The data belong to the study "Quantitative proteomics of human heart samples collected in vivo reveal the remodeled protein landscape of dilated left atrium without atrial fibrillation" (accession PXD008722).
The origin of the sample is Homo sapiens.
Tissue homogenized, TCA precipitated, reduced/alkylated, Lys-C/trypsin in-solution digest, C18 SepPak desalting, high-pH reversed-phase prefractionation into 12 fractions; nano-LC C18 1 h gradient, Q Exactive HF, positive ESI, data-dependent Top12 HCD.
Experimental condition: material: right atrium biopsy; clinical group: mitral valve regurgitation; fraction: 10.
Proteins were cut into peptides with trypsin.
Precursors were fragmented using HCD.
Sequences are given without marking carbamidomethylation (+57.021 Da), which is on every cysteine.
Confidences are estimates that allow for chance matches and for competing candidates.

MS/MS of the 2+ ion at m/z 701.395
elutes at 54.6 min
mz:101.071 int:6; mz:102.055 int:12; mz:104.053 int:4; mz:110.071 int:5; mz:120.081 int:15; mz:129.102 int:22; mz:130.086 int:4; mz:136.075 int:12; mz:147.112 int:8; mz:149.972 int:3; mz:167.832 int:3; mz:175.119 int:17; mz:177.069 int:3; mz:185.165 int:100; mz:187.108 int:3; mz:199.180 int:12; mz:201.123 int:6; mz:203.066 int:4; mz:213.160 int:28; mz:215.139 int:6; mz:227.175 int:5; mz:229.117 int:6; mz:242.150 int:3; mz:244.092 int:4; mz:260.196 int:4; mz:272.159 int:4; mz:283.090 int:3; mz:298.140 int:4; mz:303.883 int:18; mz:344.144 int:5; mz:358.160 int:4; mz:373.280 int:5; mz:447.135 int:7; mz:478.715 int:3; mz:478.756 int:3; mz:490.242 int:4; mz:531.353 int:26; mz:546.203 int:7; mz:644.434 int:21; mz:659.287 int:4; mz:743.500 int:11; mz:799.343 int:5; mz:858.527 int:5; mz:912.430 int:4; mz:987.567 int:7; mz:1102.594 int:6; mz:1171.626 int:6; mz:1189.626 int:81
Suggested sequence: VISDEDVLGTLLK (near certain, 99%)
Molecular formula: C62H108N14O22 | Calculated monoisotopic mass: 1400.7763 Da | Share of listed intensity explained: 74% | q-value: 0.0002 | Taxon: Homo sapiens | Order not shown by the fragments: V1-I2, G9-T10
Peak identities: 102.055 = E immonium | 129.102 = y1-H2O | 130.086 = y1-NH3 | 147.112 = y1 | 185.165 = a2 | 199.180 = int. LL-CO | 201.123 = int. IS | 203.066 = int. SD | 213.160 = b2 | 215.139 = int. TL | 227.175 = int. LL | 260.196 = y2 | 272.159 = int. LGT | 344.144 = int. EDV | 373.280 = y3 | 447.135 = int. SDED | 531.353 = y5 | 644.434 = y6 | 659.287 = b6 | 743.500 = y7 | 858.527 = y8 | 987.567 = y9 | 1102.594 = y10 | 1171.626 = y11-H2O | 1189.626 = y11